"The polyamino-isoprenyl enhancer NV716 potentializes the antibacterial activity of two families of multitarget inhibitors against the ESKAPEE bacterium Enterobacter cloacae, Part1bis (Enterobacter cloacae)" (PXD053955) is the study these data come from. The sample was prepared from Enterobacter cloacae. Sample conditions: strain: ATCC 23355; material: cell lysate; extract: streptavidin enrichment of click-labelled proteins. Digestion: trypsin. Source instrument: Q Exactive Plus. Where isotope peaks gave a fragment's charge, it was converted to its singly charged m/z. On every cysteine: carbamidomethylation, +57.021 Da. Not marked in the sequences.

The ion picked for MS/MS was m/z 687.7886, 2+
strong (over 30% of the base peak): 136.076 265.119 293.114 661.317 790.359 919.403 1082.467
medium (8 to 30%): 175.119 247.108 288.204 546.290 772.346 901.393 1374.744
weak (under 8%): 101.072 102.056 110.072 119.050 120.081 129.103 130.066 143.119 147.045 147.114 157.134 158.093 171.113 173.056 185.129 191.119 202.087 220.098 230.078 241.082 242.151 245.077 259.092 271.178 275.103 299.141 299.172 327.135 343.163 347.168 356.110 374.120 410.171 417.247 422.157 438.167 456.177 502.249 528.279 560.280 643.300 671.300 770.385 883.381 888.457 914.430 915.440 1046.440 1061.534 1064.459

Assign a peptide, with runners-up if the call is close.
EYYEEDEELR (secure)

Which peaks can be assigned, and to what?
102.056 -> a1, 136.076 -> imm(Y), 158.093 -> y1-17, 175.119 -> y1, 241.082 -> EE-18 internal, 245.077 -> ED internal, 259.092 -> EE internal, 265.119 -> a2, 271.178 -> y2-17, 275.103 -> b2-18, 288.204 -> y2, 293.114 -> b2, 299.141 -> YY-28 internal, 327.135 -> YY internal, 356.110 -> EED-18 internal, 374.120 -> EED internal, 417.247 -> y3, 422.157 -> YEE internal, 438.167 -> b3-18, 456.177 -> b3, 528.279 -> y4-18, 546.290 -> y4, 661.317 -> y5, 772.346 -> y6-18, 790.359 -> y6, 901.393 -> y7-18, 919.403 -> y7, 1064.459 -> y8-18, 1082.467 -> y8

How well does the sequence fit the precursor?
The calculated m/z equals 687.7884; accordingly, the error equals +0.2 ppm.

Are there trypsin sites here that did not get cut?
Zero.